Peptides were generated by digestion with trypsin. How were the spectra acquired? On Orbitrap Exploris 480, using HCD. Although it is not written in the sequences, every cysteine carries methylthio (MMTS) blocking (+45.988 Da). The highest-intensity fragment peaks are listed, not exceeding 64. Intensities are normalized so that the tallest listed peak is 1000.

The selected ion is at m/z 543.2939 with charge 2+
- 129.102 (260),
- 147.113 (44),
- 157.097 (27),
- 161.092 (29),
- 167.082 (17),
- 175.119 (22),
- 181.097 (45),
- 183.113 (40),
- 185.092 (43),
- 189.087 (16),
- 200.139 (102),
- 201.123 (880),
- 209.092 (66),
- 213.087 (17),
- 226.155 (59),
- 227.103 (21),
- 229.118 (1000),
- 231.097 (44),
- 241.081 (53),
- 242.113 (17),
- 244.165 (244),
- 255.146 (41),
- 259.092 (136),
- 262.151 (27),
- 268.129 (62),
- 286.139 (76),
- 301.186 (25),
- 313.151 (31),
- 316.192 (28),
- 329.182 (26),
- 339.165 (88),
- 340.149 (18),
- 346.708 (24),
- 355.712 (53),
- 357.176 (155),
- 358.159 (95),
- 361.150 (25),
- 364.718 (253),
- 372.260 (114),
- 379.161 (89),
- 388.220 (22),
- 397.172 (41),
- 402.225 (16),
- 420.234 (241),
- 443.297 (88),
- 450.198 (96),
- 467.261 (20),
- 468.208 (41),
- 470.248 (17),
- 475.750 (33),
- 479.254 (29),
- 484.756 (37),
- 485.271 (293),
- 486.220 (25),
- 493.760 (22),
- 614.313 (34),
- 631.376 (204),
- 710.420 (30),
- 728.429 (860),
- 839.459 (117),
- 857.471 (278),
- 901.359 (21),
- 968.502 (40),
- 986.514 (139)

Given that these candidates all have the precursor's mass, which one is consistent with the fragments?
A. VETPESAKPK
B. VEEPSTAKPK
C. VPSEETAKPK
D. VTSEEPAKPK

Choice B (VEEPSTAKPK).

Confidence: confident, 99%
Peaks accounted for:
- 229.118: b2
- 201.123: a2
- 728.429: y7
- 485.271: internal PSTAK
- 857.471: y8
- 129.102: y1-H2O
- 364.718: y7²⁺
- 244.165: y2
- 420.234: y8-H2O²⁺
- 631.376: y6
- 357.176: internal PSTA
- 986.514: y9
- 259.092: internal EE
- 839.459: y8-H2O
- 372.260: y3
- 200.139: internal AK
- 358.159: b3
- 443.297: y4
- 286.139: internal PST
- 209.092: internal EP-H2O
- 268.129: internal PST-H2O
- 226.155: y2-H2O
- 241.081: internal EE-H2O
- 355.712: y7-H2O²⁺
- 231.097: internal EE-CO
- 147.113: y1
- 185.092: internal PS
- 968.502: y9-H2O
- 484.756: y9-H2O²⁺
- 710.420: y7-H2O
- 161.092: internal ST-CO
- 316.192: y6²⁺
- 157.097: internal PS-CO
- 301.186: internal TAK
- 388.220: internal STAK
- 493.760: y9²⁺
- 227.103: internal EP
- 340.149: b3-H2O
- 167.082: internal PS-H2O
- 189.087: internal ST